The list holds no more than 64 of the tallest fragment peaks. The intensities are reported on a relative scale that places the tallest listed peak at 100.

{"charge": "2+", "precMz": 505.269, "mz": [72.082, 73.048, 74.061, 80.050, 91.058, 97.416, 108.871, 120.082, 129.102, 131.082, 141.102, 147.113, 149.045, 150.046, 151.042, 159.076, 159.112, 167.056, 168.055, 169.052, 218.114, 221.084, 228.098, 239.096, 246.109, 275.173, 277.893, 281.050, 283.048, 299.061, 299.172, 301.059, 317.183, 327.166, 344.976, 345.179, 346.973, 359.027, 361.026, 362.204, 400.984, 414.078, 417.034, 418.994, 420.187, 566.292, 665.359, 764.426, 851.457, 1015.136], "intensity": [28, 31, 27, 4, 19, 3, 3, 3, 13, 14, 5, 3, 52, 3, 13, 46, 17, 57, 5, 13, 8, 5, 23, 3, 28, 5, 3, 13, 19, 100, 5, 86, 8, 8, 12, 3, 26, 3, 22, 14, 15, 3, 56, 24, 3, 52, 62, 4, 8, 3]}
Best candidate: TGSVVGFSGAK (prob. 0.99)
Molecular formula: C44H72N12O15 | Calculated mass: 1008.5240 Da | Bonds covered: 7 of 10 | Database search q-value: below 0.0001 | Source protein: Glutamate dehydrogenase (gdhA, A0A060HPJ2) | Position in protein: 266-276 | Measured neutral mass: 1008.523 Da | Residues whose order the peaks leave open: T1-G2, G6-F7, G9-A10
Peaks accounted for: 72.082 = imm. V, 74.061 = a1, 120.082 = imm. F, 129.102 = y1-H2O, 131.082 = a2, 147.113 = y1, 159.076 = b2, 218.114 = a3, 228.098 = b3-H2O, 246.109 = b3, 275.173 = y3, 317.183 = a4, 327.166 = b4-H2O, 345.179 = b4, 362.204 = y4, 566.292 = y6, 665.359 = y7, 764.426 = y8, 851.457 = y9

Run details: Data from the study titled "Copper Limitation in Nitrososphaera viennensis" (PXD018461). Origin (species): Nitrososphaera viennensis EN76. The digestion used trypsin. Data acquired on Q Exactive Plus. These are deconvoluted peaks, so an ion of higher charge, the precursor included, can appear at its 1+ m/z.